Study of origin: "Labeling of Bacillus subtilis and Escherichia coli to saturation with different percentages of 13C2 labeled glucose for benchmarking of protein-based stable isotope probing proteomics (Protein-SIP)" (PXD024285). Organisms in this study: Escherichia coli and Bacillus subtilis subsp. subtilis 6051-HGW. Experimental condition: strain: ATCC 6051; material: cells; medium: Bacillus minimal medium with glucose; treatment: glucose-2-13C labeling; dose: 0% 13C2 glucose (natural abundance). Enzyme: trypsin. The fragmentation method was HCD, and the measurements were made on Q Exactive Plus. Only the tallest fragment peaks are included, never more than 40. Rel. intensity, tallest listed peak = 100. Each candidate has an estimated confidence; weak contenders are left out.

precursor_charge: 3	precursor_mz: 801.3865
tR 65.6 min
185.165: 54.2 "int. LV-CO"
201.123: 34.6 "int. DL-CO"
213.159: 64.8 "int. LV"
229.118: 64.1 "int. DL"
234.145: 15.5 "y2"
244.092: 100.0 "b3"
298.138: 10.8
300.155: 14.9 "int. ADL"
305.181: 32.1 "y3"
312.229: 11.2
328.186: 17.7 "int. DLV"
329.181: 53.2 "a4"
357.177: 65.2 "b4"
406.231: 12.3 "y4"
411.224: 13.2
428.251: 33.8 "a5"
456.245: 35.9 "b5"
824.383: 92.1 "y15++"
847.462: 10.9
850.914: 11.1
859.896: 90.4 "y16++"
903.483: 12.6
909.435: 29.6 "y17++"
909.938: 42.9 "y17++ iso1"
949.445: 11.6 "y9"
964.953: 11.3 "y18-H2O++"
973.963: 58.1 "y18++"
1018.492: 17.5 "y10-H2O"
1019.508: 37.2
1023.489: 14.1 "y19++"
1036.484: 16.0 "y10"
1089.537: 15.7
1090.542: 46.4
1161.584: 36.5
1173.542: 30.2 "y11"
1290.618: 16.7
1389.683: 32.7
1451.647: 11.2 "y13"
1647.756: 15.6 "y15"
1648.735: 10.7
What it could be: {"GADLVEVAPVYDHSEQTANTASK": 0.99}
Formula: C102H160N28O39
Monoisotopic mass: 2401.1397 Da
Error: -0.9 ppm
From protein: Agmatinase (speB, P70999)
Residues: 257-279
Taxon: Bacillus subtilis
Neutral mass: 2401.138 Da